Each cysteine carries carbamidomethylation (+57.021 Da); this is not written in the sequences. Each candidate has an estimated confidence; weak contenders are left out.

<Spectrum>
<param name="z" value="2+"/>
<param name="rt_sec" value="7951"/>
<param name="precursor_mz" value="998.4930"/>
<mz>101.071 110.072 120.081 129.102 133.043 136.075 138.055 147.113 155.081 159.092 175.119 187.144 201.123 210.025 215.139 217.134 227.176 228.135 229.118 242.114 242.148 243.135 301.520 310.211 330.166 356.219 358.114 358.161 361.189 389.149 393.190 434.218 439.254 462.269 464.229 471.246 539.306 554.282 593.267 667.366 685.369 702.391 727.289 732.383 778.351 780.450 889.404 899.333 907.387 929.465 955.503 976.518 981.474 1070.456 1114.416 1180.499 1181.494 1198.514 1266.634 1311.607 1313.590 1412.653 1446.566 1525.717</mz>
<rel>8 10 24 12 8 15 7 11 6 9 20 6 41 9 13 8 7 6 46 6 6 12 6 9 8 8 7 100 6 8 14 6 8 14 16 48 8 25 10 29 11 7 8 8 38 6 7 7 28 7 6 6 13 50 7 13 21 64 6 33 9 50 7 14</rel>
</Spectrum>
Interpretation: DIELLTIQYEGQEASMR
Probability correct: 99%
Other contenders: none
Mass error: +4.8 ppm
Explained intensity: 70%
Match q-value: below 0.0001
Protein: Paramyosin (DPMN_112278, A0A9D4QQI0)
Location: 99-115
Neutral mass: 1994.971 Da
Stretches of unproven order: D1-I2, G11-Q12, S15-M16
Labelled peaks:
Q immonium 101.071
Y immonium 136.075
y1 175.119
internal-LT-CO 187.144
a2 201.123
internal-LT 215.139
internal-LL 227.176
b2 229.118
internal-IQ 242.148
internal-IE 243.135
a3 330.166
internal-IEL 356.219
b3 358.161
y3 393.190
y4 464.229
b4 471.246
y5 593.267
b6-H2O 667.366
b6 685.369
y7 778.351
b7-H2O 780.450
y8 907.387
y9 1070.456
y10-H2O 1180.499
y10-NH3 1181.494
y10 1198.514
y11 1311.607
y12 1412.653
y13 1525.717

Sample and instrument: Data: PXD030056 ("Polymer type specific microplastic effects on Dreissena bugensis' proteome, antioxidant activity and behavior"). Sample from Dreissena rostriformis bugensis. Experimental condition: material: digestive gland. Proteins were proteolysed with trypsin. Mass spectrometer: Q Exactive HF-X.